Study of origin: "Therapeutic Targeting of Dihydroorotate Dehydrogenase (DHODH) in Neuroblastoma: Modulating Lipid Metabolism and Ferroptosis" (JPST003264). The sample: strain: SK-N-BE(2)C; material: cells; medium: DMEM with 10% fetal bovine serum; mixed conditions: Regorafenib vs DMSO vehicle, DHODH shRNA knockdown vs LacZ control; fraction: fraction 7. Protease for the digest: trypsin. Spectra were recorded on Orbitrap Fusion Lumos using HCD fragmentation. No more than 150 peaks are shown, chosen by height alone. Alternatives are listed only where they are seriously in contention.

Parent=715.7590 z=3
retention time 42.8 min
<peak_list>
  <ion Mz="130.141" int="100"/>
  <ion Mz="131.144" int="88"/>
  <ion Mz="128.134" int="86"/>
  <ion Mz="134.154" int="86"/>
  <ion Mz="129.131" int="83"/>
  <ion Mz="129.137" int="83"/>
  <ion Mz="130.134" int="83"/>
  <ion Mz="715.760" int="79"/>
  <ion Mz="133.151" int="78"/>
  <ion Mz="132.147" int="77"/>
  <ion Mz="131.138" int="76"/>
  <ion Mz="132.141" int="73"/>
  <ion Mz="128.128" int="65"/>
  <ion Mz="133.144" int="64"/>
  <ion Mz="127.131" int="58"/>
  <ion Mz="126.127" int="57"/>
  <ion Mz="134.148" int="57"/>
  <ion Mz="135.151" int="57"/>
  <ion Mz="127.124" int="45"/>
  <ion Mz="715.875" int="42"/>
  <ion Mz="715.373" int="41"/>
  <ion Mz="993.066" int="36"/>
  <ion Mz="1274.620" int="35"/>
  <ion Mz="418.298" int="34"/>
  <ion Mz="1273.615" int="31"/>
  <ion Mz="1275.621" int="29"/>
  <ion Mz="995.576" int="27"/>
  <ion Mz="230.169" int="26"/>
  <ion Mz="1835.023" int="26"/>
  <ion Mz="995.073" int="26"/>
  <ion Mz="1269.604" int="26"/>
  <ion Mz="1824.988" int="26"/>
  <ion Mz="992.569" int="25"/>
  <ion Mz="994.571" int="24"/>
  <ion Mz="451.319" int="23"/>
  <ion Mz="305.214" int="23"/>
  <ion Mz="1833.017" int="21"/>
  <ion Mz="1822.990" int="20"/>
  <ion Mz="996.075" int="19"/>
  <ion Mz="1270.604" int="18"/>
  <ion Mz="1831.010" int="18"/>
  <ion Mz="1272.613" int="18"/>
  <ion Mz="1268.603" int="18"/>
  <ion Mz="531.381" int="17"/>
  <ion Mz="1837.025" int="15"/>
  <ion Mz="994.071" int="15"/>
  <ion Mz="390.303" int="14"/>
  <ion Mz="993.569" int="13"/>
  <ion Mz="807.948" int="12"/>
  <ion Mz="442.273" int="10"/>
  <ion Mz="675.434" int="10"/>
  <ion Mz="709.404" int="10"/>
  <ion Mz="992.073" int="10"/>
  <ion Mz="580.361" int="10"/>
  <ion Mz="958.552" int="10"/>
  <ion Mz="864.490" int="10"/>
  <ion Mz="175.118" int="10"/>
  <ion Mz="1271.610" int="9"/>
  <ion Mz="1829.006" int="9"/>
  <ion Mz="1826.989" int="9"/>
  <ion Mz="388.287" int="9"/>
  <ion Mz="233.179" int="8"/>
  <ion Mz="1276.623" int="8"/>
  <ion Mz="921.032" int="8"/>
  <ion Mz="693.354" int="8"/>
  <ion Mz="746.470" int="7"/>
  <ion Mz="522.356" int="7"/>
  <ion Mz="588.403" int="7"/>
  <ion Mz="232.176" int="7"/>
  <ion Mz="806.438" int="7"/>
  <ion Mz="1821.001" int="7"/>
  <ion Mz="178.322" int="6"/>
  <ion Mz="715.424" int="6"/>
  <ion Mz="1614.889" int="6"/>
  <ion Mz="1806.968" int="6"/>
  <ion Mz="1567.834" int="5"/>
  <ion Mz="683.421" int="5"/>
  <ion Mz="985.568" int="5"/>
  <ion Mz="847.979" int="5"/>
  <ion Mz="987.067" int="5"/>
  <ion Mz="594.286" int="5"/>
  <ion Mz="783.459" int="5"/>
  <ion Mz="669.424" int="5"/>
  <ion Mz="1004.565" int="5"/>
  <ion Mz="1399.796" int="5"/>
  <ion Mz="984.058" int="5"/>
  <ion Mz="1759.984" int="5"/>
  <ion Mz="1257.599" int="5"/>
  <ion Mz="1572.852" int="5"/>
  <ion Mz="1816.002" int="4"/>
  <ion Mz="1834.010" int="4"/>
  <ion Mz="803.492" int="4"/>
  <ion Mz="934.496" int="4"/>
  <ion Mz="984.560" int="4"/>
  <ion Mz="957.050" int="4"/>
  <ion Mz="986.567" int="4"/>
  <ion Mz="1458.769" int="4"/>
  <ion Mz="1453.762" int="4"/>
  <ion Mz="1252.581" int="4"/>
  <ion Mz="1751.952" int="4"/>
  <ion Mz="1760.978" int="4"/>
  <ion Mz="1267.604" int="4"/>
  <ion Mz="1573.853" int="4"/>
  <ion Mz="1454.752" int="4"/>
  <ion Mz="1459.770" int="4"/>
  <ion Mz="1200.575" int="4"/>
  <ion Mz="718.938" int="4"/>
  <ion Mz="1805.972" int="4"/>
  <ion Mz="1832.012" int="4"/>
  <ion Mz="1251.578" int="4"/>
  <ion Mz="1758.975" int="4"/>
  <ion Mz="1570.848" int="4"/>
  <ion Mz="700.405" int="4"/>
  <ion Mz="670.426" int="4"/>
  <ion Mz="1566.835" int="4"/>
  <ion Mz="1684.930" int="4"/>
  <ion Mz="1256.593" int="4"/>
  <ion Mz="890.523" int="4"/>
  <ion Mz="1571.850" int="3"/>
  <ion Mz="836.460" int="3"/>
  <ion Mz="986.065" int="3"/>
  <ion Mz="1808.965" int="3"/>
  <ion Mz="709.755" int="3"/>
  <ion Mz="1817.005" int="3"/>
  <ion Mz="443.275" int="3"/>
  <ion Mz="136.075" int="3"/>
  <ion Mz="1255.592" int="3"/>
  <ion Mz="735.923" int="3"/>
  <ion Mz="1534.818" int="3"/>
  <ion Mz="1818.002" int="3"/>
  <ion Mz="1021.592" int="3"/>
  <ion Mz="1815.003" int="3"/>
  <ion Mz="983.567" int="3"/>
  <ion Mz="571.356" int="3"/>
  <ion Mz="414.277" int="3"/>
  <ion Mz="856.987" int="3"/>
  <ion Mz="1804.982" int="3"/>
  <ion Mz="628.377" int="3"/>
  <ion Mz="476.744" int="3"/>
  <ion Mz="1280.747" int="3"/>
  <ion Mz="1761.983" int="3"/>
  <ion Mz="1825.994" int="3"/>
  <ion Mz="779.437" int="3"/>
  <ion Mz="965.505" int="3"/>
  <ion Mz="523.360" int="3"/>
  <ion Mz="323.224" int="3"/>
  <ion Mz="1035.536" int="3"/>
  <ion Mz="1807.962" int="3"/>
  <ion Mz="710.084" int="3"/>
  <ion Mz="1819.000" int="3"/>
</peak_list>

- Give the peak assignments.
  - 126.127: tag reporter
- 127.124: tag reporter
- 127.131: tag reporter
- 128.128: tag reporter
- 128.134: tag reporter
- 129.131: tag reporter
- 129.137: tag reporter
- 130.134: tag reporter
- 130.141: tag reporter
- 131.138: tag reporter
- 131.144: tag reporter
- 132.141: tag reporter
- 132.147: tag reporter
- 133.144: tag reporter
- 133.151: tag reporter
- 134.148: tag reporter
- 134.154: tag reporter
- 135.151: tag reporter
- 305.214: cleaved tag
- 390.303: a1
- 418.298: b1
- 451.319: y1
- 531.381: b2
- 571.356: y4^2
- 580.361: y2
- 588.403: b3
- 628.377: y5^2
- 675.434: b4
- 700.405: y7^2
- 709.404: y3
- 709.755: prec-H2O^3
- 710.084: prec-H2O^3 isotope
- 715.760: prec^3
- 718.938: b9^2
- 735.923: y8^2
- 746.470: b5
- 779.437: y9^2
- 783.459: b10^2
- 803.492: b6
- 807.948: y10^2
- 847.979: b11^2
- 864.490: y11^2
- 890.523: b7
- 1004.565: b8
- 1399.796: y7
- 1614.889: y10

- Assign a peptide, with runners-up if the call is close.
  1) [TMTpro]-LLGSAGSNK[TMTpro]EEK[TMTpro] | 0.99